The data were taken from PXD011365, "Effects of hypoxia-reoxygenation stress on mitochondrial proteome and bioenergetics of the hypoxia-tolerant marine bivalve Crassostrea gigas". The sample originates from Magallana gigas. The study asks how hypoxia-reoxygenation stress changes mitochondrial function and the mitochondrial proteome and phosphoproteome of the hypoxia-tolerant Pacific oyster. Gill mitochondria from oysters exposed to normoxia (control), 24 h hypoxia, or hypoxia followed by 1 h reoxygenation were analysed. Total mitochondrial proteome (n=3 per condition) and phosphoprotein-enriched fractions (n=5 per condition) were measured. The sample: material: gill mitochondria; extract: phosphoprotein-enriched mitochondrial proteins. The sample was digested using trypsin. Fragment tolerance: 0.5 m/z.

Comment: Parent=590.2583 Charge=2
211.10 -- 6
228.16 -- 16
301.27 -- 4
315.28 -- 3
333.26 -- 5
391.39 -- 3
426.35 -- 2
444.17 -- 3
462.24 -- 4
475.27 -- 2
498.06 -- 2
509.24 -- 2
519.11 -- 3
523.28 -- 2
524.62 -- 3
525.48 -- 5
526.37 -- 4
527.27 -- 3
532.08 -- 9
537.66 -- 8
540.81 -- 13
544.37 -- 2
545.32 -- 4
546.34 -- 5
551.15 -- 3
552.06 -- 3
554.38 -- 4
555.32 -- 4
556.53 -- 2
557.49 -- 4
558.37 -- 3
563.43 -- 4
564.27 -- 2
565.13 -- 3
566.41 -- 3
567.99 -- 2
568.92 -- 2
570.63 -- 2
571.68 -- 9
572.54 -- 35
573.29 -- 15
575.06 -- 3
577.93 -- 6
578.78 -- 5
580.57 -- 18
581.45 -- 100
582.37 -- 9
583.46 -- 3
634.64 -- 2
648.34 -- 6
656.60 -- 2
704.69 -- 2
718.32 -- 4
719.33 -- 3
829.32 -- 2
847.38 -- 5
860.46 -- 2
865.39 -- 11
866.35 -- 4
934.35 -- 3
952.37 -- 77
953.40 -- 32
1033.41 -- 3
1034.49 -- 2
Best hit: VQSGC(cam)GEEWK (99%)
Mods: carbamidomethylation on C5
Precursor mass error: -0.5 ppm
Share of listed intensity explained: 57%
Cleavages seen: 7 of 9
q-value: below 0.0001
Observed mass: 1178.502 Da
Assignments:
ion	m/z
b2-NH3+	211.10
b2+	228.16
y2+	333.26
y3+	462.24
b5+ or y9-H2O++	532.08
y9++	540.81
precursor-H2O++	581.45
y5+	648.34
b7+	718.32
b8-H2O+	829.32
y7+	865.39
y7+ iso1	866.35
y8-H2O+	934.35
y8+	952.37
y8+ iso1	953.40
b9+	1033.41
b9+ iso1	1034.49